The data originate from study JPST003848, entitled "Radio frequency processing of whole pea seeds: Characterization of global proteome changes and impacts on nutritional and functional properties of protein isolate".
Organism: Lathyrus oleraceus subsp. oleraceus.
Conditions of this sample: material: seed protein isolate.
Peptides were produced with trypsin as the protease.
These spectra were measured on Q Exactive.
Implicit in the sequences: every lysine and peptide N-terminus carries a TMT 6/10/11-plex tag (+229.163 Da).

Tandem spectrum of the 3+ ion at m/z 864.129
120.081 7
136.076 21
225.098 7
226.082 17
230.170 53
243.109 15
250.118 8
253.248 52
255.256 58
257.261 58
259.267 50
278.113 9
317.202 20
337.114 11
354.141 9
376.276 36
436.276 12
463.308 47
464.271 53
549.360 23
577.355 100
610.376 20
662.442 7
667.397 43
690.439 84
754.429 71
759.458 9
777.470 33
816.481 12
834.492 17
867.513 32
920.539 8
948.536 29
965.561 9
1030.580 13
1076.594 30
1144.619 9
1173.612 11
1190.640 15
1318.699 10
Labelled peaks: 376.276 [y1 +K], 463.308 [y2 +S], 610.376 [y3 +F], 667.397 [y4 +G], 754.429 [y5 +S], 867.513 [y6 +L], 1030.580 [y7 +Y], 1144.619 [y8 +N], 317.202 [b1 +S], 464.271 [b2 +F], 577.355 [b3 +L], 690.439 [b4 +L], 777.470 [b5 +S], 834.492 [b6 +G], 948.536 [b7 +N], 1076.594 [b8 +Q], 1190.640 [b9 +N], 1318.699 [b10 +Q], 759.458 [b5-H2O], 816.481 [b6-H2O], 1173.612 [b9-NH3], 436.276 [a2], 549.360 [a3], 662.442 [a4], 920.539 [a7], 243.109 [internal NQ], 250.118 [internal NY-CO], 278.113 [internal NY], 120.081 [immonium F], 136.076 [immonium Y], 230.170 [tag ion]
Proposed peptide: SFLLSGNQNQQNYLSGFSK
Estimated confidence: 99%
Modifications: only the fixed ones
Molecular formula: C110[13C]8H182N28[15N]2O35
Specificity: one end was not made by the enzyme
Order taken from the database: none